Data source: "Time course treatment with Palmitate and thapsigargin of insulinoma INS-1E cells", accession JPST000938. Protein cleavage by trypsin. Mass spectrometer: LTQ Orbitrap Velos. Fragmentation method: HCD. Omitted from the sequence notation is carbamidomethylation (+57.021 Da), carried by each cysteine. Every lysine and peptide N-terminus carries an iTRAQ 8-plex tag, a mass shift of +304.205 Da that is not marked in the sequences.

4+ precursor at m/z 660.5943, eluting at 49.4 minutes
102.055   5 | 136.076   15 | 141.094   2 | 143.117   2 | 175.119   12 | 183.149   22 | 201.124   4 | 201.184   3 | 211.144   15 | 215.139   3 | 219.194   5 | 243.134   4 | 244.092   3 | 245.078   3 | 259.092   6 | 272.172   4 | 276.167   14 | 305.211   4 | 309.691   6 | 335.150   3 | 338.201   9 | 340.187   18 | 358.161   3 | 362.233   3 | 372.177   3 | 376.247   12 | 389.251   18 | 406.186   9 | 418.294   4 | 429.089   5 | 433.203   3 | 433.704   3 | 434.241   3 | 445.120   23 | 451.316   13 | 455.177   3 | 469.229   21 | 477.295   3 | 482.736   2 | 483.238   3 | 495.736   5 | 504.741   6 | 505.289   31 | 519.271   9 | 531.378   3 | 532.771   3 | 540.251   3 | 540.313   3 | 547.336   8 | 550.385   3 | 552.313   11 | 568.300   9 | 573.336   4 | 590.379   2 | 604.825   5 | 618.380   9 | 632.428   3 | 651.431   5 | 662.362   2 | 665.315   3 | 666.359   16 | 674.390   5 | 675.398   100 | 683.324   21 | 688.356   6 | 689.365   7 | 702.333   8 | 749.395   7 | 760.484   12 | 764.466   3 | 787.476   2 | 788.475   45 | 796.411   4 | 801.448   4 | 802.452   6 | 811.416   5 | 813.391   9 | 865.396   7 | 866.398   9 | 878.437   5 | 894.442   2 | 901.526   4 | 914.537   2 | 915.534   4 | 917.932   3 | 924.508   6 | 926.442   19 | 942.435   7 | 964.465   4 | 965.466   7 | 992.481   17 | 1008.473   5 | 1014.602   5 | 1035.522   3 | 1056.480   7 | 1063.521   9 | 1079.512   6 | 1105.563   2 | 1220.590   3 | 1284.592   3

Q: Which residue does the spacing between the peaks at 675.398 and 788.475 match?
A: The residue matching the gap of 113.077 is leucine or isoleucine (L/I), residue mass 113.084.

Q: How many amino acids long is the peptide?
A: Length: 20 residues.

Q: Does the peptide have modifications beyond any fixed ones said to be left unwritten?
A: Yes. What should be reported: oxidation on M15.

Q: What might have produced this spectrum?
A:
- AELGIPLEEVDLNEM[+15.9949]NYLTR (0.99)

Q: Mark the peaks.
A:
675.398 → b(4)
788.475 → b(5)
505.289 → b(2)
183.149 → internal IP-CO
469.229 → internal PLEE
683.324 → y(11)-H2O²⁺
926.442 → y(15)²⁺
389.251 → y(3)
340.187 → internal PLE
992.481 → y(8)-CH4SO
666.359 → y(5)
136.076 → immonium Y
211.144 → internal IP
276.167 → y(2)
376.247 → b(1)
175.119 → y(1)
760.484 → a(5)
552.313 → y(4)
813.391 → y(6)
568.300 → internal PLEEV
618.380 → b(3)
942.435 → y(7)
1056.480 → y(8)
749.395 → y(6)-CH4SO
259.092 → internal EE
878.437 → y(7)-CH4SO
102.055 → immonium E
243.134 → internal EL
305.211 → cleaved tag
1220.590 → y(10)-CH4SO
372.177 → internal LEE
477.295 → a(2)
1284.592 → y(10)
917.932 → y(15)-NH3²⁺
358.161 → internal EEV
215.139 → internal LT
244.092 → internal NE
1105.563 → y(9)-CH4SO
894.442 → y(15)-CH4SO²⁺
590.379 → a(3)

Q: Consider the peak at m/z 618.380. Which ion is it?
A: At m/z 618.380 the ion is b(3), which denotes the first 3 residues (AEL), charge 1+.